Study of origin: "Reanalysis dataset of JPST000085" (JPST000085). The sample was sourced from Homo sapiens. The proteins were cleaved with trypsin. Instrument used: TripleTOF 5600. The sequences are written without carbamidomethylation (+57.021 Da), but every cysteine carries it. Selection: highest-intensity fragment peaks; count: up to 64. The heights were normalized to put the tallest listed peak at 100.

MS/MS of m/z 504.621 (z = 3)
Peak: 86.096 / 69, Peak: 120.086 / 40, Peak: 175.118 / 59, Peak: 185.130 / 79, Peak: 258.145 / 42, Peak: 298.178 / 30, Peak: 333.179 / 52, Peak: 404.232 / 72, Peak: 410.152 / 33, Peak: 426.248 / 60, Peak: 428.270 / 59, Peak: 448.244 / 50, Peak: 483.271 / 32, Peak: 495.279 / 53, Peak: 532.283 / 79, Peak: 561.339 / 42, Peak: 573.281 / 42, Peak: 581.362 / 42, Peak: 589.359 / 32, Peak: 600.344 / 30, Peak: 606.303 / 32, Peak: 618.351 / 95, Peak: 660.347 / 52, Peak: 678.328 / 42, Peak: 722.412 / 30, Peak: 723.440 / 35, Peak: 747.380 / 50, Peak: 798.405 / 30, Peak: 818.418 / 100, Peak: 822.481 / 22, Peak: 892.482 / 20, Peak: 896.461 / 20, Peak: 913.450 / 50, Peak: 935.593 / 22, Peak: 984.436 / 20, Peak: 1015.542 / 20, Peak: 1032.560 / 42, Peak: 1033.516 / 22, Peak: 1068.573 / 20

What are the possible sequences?
LAVPVTLASQQAGTR, very high, 99%

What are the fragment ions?
86.096 [Imm-L/I], 175.118 [y1], 185.130 [b2], 298.178 [PVT internal], 404.232 [y4], 532.283 [y5], 581.362 [b6], 660.347 [y6], 747.380 [y7], 818.418 [y8], 1015.542 [y10-17], 1032.560 [y10]

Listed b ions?
b2 and b6.